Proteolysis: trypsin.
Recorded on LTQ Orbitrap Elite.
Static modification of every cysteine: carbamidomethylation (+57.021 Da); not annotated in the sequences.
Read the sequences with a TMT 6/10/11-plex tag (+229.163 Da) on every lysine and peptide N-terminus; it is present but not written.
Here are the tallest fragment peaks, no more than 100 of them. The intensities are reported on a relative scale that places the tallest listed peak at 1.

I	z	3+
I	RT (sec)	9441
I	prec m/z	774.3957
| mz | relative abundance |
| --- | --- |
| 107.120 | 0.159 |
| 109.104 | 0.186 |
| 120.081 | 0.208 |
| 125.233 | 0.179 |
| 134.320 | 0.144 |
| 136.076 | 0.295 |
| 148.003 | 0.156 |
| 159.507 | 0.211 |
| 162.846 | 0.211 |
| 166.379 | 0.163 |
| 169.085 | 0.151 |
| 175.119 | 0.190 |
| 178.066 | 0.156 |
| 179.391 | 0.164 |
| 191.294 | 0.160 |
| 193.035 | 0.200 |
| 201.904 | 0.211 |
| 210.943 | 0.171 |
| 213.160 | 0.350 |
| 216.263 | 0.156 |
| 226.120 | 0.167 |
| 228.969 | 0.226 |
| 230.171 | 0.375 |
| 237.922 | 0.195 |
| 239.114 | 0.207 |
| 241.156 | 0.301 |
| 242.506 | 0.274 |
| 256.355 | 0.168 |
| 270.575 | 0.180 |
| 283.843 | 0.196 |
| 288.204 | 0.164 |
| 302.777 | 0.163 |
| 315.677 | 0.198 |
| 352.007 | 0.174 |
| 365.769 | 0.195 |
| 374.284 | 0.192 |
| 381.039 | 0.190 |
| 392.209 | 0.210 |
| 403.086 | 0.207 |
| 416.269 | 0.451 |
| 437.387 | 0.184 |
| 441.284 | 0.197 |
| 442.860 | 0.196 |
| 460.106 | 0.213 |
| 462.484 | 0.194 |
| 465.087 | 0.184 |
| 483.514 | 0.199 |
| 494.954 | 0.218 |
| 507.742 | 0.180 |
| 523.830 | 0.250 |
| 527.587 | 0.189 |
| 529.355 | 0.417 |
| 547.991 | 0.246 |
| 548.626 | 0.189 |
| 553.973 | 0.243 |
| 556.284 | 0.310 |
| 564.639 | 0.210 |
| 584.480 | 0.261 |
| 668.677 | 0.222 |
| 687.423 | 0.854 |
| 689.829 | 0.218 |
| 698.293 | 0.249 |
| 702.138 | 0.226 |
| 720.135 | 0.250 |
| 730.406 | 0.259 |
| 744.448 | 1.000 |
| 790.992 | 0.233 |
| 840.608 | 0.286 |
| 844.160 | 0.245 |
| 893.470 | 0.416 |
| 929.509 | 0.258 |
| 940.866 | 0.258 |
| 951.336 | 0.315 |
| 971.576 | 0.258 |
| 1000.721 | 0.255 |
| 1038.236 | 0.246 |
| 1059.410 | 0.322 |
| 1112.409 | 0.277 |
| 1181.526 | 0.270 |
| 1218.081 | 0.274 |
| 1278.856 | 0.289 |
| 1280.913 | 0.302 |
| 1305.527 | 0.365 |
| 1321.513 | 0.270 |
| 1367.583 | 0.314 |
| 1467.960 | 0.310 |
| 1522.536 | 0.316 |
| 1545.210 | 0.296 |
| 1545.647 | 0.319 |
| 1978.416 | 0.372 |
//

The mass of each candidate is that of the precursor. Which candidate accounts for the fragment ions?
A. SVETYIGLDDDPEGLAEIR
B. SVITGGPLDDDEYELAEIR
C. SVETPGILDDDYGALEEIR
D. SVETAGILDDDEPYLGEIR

(B)
The b and y ions that match come to 3 for A, 9 for B, 4 for C and 3 for D.

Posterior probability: 0.99
Peaks accounted for:
744.448  b6+
687.423  b5+
416.269  b2+
529.355  b3+
893.470  y7+
230.171  intact tag
1367.583  y11+
136.076  Y immonium
730.406  y6+
175.119  y1+
288.204  y2+